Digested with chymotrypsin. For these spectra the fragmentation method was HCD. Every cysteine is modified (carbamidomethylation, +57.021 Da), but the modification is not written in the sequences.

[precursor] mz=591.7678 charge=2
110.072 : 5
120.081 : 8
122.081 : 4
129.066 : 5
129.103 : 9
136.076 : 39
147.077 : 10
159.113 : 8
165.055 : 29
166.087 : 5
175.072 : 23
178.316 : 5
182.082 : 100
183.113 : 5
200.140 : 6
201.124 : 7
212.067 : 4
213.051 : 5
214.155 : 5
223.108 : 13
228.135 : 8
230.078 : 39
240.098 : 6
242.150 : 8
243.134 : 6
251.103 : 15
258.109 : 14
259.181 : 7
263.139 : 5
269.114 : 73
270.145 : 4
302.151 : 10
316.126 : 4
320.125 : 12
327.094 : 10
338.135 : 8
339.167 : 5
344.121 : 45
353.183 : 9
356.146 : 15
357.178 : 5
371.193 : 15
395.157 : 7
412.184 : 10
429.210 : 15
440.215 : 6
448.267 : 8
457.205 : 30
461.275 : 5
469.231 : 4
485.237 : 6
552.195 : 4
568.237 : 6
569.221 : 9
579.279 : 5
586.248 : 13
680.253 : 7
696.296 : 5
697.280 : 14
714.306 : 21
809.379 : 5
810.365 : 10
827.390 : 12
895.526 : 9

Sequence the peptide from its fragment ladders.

The 2+ precursor at m/z 591.7678 corresponds to a neutral mass of 1181.521 Da.

y series (read from the C-terminus; start 19.018, water plus a proton):
y1 182.082: +163.064 = Y
y2 269.114: +87.032 = S
y3 356.146: +87.032 = S
y4 469.231: +113.085 = L/I
From the end of the y ladder to the whole peptide (MH+): 713.30 = a gap, left open

b ladder, starting at 1.007 for a proton, read from the N-terminus:
b2 230.078: +229.071 = possibly D + N
b3 344.121: +114.043 = N
b4 457.205: +113.084 = L/I
b5 586.248: +129.043 = E
b6 714.306: +128.058 = Q
b7 827.390: +113.084 = L/I
Last b ion to whole peptide (MH+, less water): 337.13 = a gap, left open

Putting the steps together: {229.071}NLEQLSSY. This is not a full sequence. Leu and Ile weigh the same, so both are written L.

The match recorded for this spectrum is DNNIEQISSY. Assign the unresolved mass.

229.071 = DN (calculated 229.070)
Calculated mass 1181.520 Da; observed 1181.521 Da.

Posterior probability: 99%
Fragment assignments:
m/z 182.082: y1
m/z 269.114: y2
m/z 356.146: y3
m/z 469.231: y4
m/z 230.078: b2
m/z 344.121: b3
m/z 457.205: b4
m/z 586.248: b5
m/z 714.306: b6
m/z 827.390: b7
m/z 251.103: y2-H2O
m/z 338.135: y3-H2O
m/z 579.279: y5-H2O
m/z 212.067: b2-H2O
m/z 213.051: b2-NH3
m/z 327.094: b3-NH3
m/z 568.237: b5-H2O
m/z 569.221: b5-NH3
m/z 696.296: b6-H2O
m/z 697.280: b6-NH3
m/z 809.379: b7-H2O
m/z 810.365: b7-NH3
m/z 316.126: a3
m/z 429.210: a4
m/z 147.077: internal SS-CO
m/z 175.072: internal SS
m/z 183.113: internal IS-H2O
m/z 200.140: internal NI-CO
m/z 201.124: internal IS
m/z 214.155: internal QI-CO
m/z 228.135: internal NI
m/z 240.098: internal EQ-H2O
m/z 242.150: internal QI
m/z 243.134: internal IE
m/z 258.109: internal EQ
m/z 339.167: internal NIE-H2O
m/z 353.183: internal IEQ-H2O
m/z 357.178: internal NIE
m/z 371.193: internal IEQ
m/z 485.237: internal NIEQ
m/z 136.076: imm Y